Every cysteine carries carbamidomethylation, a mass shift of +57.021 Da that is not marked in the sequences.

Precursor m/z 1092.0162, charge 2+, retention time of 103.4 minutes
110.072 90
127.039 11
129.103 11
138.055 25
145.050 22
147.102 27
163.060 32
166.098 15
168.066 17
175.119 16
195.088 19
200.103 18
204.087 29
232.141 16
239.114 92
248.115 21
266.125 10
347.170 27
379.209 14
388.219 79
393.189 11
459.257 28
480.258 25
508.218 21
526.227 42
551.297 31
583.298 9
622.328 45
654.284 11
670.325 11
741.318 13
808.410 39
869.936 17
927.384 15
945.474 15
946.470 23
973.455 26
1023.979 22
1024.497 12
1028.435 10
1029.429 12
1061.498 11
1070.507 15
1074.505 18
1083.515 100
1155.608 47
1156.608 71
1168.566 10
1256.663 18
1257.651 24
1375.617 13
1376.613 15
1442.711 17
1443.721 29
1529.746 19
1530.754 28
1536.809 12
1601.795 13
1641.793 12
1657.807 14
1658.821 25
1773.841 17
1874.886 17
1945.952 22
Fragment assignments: 110.07 is imm(H); 175.12 is y(1); 232.14 is y(2); 239.11 is b(2); 379.21 is y(3); 393.19 is b(4)-18; 480.26 is y(4); 508.22 is b(5)-18; 526.23 is b(5); 551.30 is y(5); 622.33 is y(6); 654.28 is b(6); 741.32 is b(7); 808.41 is y(7); 927.38 is b(9); 945.47 is y(8); 1028.44 is b(10); 1083.52 is precursor-17^2; 1155.61 is y(10); 1256.66 is y(11); 1375.62 is b(13); 1376.61 is b(13)+i; 1442.71 is y(13); 1443.72 is y(13)+i; 1529.75 is y(14); 1530.75 is y(14)+i; 1657.81 is y(15); 1658.82 is y(15)+i
Possible sequences:
  HTATDQSGETPLHWAATFGR [secure, 99%]
Modified residues: none
Formula: C95H139N29O31
Backbone bonds with an ion: 14 of 19
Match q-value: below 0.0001
Protein: Uncharacterized protein (CHLRE_17g735350v5, A0A2K3CRC2)
Location: 275-294
Organism: Chlamydomonas reinhardtii
Residues the ladder does not order: H1-T2, A3-D5, G8-E9, P11-L12

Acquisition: The sample was obtained from Chlamydomonas reinhardtii. Conditions of this sample: strain: 21gr (CC-1690, mt+); genotype: wild type; material: cilia. Cleaved with trypsin. Tandem mass spectra were obtained on Q Exactive HF by means of HCD fragmentation.